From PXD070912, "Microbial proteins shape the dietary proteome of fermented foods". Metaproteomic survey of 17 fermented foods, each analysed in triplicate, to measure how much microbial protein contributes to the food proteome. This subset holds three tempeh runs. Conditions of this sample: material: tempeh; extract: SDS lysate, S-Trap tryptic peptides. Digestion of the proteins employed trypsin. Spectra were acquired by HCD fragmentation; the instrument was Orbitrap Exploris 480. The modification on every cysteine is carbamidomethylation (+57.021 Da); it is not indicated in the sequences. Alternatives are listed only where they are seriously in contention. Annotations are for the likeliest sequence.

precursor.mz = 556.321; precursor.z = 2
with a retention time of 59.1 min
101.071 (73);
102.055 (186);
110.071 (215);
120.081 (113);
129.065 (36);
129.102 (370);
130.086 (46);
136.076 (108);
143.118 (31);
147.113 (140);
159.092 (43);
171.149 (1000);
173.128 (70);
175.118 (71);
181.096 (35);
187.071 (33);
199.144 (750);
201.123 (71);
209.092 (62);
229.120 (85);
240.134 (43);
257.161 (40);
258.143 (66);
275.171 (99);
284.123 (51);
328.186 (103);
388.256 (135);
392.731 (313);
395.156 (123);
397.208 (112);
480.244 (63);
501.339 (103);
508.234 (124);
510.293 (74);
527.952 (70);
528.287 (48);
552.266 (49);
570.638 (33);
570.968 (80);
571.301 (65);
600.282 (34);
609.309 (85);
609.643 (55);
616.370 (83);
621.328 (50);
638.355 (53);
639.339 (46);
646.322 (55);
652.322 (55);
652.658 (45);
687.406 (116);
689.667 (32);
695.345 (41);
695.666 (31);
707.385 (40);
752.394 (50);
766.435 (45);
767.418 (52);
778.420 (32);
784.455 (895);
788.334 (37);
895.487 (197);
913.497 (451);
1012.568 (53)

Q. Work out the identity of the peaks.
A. 171.149 a2+ | 784.455 y7+ | 199.144 b2+ | 913.497 y8+ | 129.102 y1-H2O+ | 392.731 y7++ | 895.487 y8-H2O+ | 102.055 E immonium | 147.113 y1+ | 388.256 y3+ | 687.406 y6+ | 397.208 int VEPA | 501.339 y4+ | 328.186 b3+ | 275.171 y2+ | 229.120 int VE | 616.370 y5+ | 510.293 int PADII | 101.071 Q immonium | 201.123 int VE-CO | 258.143 y2-NH3+ | 1012.568 y9+ | 284.123 int PAD | 130.086 y1-NH3+ | 257.161 y2-H2O+ | 187.071 int AD

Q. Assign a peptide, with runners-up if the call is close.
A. VVEPADIIQK
Probability: 0.99